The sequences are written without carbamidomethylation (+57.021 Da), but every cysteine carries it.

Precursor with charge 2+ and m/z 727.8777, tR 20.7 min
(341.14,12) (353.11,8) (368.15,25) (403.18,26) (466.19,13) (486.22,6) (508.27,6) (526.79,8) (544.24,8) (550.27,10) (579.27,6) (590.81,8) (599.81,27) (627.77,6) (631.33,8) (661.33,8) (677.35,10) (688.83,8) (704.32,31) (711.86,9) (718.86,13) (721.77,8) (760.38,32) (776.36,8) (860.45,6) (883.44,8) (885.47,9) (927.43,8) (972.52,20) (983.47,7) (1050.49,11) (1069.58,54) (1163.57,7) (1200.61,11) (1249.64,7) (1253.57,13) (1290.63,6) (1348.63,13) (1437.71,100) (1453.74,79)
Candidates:
1) QQEPLVENIEQK [highly likely]
Chemical formula: C62H103N17O23; Calculated mass: 1453.7413 Da; Share of listed intensity explained: 29%; Organism: Periconia digitata; Observed mass: 1453.741 Da
Interpreted peaks: 466.19 = b4-NH3; 579.27 = b5-NH3; 590.81 = y10-H2O++; 599.81 = y10++; 631.33 = y5; 677.35 = b6-H2O; 718.86 = parent-H2O++; 760.38 = y6; 972.52 = y8; 1069.58 = y9

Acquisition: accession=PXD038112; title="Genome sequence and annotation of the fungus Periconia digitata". Material from Periconia digitata was analysed. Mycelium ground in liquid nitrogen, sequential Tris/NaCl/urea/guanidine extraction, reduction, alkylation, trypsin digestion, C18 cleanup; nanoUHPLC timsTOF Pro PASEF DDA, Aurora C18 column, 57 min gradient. Experimental condition: strain: Y3 (CNCM I-4278); material: mycelium. Proteolysis was carried out with trypsin. Measured on timsTOF Pro.